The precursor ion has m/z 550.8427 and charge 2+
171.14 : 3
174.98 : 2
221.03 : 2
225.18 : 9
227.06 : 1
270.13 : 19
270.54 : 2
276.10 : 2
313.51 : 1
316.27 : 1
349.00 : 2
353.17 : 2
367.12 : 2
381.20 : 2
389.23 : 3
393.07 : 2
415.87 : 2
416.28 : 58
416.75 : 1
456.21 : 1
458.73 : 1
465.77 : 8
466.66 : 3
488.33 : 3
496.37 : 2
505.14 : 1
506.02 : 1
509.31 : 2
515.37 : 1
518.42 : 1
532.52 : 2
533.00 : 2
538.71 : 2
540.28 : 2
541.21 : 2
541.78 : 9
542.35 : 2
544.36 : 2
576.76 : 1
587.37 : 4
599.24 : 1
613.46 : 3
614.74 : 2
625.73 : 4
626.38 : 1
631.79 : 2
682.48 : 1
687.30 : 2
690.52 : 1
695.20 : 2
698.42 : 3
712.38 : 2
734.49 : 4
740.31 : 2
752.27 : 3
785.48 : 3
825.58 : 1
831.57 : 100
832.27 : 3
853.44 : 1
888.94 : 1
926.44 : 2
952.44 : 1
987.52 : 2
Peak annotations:
276.10 y2
389.23 y3
488.33 y4
587.37 y5
734.49 y6
831.57 y7
416.28 y7²⁺
465.77 y8²⁺
171.14 b2
270.13 b3
613.46 b6
712.38 b7
541.78 parent-H2O²⁺
ID: LGVPFVVITR [confident]
Modifications: none
Formula: C53H89N13O12
Theoretical neutral mass: 1099.6754 Da
Error: -4.1 ppm
Bond coverage: 7 of 9
Measured neutral mass: 1099.671 Da
Order not shown by the fragments: L1-G2, T9-R10

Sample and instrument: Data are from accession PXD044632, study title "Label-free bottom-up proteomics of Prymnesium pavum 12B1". Sample: Prymnesium parvum. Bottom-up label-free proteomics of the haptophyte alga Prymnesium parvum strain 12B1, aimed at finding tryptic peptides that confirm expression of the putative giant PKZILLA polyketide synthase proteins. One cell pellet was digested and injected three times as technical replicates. Sample conditions: strain: 12B1; material: lyophilized cell pellet; extract: tryptic peptides (urea/SDS lysate). Protein digestion was performed with trypsin. The instrument was Orbitrap Fusion, and the fragmentation method was CID. Fragments were measured at unit resolution, so match them within 0.5 m/z.